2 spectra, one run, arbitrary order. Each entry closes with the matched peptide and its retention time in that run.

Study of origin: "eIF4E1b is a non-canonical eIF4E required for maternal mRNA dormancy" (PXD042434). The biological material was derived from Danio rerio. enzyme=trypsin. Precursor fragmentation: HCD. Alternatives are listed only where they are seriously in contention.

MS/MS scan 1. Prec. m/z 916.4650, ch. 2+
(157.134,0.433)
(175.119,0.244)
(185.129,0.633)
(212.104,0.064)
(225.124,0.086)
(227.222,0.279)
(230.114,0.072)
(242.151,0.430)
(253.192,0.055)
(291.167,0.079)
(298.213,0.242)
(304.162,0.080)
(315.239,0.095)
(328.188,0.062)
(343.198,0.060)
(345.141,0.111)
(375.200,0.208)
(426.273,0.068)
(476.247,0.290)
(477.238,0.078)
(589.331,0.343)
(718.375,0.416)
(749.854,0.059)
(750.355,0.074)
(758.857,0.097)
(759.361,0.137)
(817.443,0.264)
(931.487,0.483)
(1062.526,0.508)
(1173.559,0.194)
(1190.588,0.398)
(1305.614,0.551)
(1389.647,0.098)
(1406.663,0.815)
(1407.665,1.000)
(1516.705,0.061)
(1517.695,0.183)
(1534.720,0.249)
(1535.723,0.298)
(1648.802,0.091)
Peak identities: y1 +R 175.119, y2 +E 304.162, y3 +A 375.200, y4 +T 476.247, y5 +L 589.331, y6 +E 718.375, y7 +V 817.443, y8 +N 931.487, y9 +M 1062.526, y10 +Q 1190.588, y11 +D 1305.614, y12 +T 1406.663, y13 +Q 1534.720, b2 +AL 185.129, b3 +L 298.213, b4 +Q 426.273, y10-NH3 1173.559, y12-NH3 1389.647, y13-H2O 1516.705, y13-NH3 1517.695, y13-H2O(2+) 758.857, a2 157.134, int. QT-H2O 212.104, int. QT 230.114, int. LQ 242.151, int. LQT 343.198, int. QTD 345.141, y13-H2O(2+) iso1 759.361, y12 iso1 1407.665, y13 iso1 1535.723
Interpretation: ALLQTDQMNVELTAER
Reliability: 99%
Next best: none found
RT: 79.8 min

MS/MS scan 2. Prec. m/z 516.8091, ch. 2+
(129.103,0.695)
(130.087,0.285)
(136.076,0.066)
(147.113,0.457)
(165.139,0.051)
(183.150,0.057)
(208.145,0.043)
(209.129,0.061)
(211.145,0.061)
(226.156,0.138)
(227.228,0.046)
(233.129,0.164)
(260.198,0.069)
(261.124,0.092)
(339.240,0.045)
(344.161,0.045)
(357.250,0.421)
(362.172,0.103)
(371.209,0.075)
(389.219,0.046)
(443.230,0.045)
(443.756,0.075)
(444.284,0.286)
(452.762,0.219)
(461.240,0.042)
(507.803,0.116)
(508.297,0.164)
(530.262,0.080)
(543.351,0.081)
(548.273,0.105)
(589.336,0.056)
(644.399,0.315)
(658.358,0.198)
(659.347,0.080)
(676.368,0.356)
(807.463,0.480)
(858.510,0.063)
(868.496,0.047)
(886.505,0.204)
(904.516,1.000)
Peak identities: y1 +K 147.113, y2 +L 260.198, y3 +P 357.250, y4 +S 444.284, y5 +V 543.351, y6 +T 644.399, y7 +Y 807.463, y8 +P 904.516, y8(2+) 452.762, b2 +KP 226.156, b3 +Y 389.219, b5 +TV 589.336, b6 +S 676.368, b8 +PL 886.505, b8(2+) 443.756, y1-H2O 129.103, y1-NH3 130.087, y3-H2O 339.240, b2-H2O 208.145, b2-NH3 209.129, b3-H2O 371.209, b6-H2O 658.358, b6-NH3 659.347, b8-H2O 868.496, a8 858.510, prec-H2O(2+) 507.803, prec-NH3(2+) 508.297, int. PL-CO 183.150, int. PL 211.145, int. PY-CO 233.129, int. PY 261.124, int. PYT-H2O 344.161, int. PYT 362.172, int. PYTV 461.240, int. PYTVS 548.273, imm(Y) 136.076
Interpretation: KPYTVSPLK
Reliability: 99%
Next best: none found
RT: 27.7 min